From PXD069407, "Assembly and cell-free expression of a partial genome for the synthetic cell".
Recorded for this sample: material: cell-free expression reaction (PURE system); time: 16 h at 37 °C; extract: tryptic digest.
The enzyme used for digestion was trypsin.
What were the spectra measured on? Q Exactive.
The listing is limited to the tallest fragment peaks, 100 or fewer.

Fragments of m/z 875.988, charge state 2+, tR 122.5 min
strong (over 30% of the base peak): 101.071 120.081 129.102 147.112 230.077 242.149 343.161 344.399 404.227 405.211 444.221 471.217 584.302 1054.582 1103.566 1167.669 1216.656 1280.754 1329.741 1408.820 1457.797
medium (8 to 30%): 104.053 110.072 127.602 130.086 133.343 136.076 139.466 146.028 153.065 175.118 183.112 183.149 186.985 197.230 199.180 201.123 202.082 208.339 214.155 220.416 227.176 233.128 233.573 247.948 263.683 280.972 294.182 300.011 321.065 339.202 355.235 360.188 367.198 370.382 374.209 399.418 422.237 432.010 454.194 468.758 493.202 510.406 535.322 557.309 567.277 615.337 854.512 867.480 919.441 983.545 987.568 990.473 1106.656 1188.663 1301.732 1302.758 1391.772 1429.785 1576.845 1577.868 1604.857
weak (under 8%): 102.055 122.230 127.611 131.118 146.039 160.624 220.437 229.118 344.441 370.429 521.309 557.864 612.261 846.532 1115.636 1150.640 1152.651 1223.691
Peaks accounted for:
101.071 → immonium Q
120.081 → immonium F
129.102 → y1-18
130.086 → y1-17
147.112 → y1
199.180 → II-28 internal
201.123 → DI-28 internal
202.082 → a2
214.155 → IQ-28 internal
227.176 → II internal
229.118 → DI internal
230.077 → b2
242.149 → IQ internal
294.182 → y2
343.161 → b3
355.235 → IQI internal
404.227 → y3-18
405.211 → y3-17
422.237 → y3
454.194 → b4-17
471.217 → b4
535.322 → y4
567.277 → b5-17
584.302 → b5
867.480 → prec-17^2
919.441 → b8
983.545 → y8
990.473 → b9
1054.582 → y9
1103.566 → b10
1150.640 → y10-17
1167.669 → y10
1188.663 → a11
1216.656 → b11
1280.754 → y11
1301.732 → a12
1329.741 → b12
1391.772 → y12-17
1408.820 → y12
1457.797 → b13
1604.857 → b14
Best candidate: NDIQIIAEALLIQFK and a sodium ion in place of a proton (+21.982 Da), position not fixed by the fragments, very likely, 90%
From protein: DNA polymerase (2, P03680); Location: 168-182